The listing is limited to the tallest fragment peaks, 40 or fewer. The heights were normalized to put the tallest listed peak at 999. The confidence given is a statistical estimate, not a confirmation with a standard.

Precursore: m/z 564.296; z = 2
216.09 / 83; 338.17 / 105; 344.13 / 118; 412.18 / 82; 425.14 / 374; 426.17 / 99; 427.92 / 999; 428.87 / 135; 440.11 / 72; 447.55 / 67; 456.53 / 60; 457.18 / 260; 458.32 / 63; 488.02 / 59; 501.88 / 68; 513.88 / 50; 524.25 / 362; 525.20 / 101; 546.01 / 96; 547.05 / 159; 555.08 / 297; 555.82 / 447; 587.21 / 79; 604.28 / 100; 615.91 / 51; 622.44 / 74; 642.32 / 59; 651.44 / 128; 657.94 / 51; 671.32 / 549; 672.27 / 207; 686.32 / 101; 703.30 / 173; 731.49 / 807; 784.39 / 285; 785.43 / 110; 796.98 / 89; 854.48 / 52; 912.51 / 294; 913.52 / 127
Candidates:
1. TNQLFVSYR, probability 99%
Mods: none; Calculated mass: 1126.5771 Da; Intensity explained: 54%; Backbone bonds with an ion: 7 of 8; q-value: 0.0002
Ions assigned: 216.09 = b2, 338.17 = y2, 344.13 = b3, 425.14 = y3, 426.17 = y3 iso1, 440.11 = b4-NH3, 457.18 = b4, 458.32 = b4 iso1, 513.88 = y8^2, 524.25 = y4, 525.20 = y4 iso1, 555.08 = prec-H2O^2, 587.21 = b5-NH3, 604.28 = b5, 671.32 = y5, 672.27 = y5 iso1, 686.32 = b6-NH3, 703.30 = b6, 784.39 = y6, 785.43 = y6 iso1, 912.51 = y7, 913.52 = y7 iso1

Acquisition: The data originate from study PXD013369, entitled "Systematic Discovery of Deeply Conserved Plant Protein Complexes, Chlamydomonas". The sample is from Chlamydomonas reinhardtii. Recorded for this sample: run type: fraction series; strain: UTEX 2337 (cell wall-less); material: whole cells; extract: nuclear extract (CelLytic PN kit); method: size exclusion fractionation (BioSep-SEC-s4000), Orbitrap Fusion; fraction: 14. The digestion used trypsin. The fragment scans are low resolution (about ±0.5 m/z).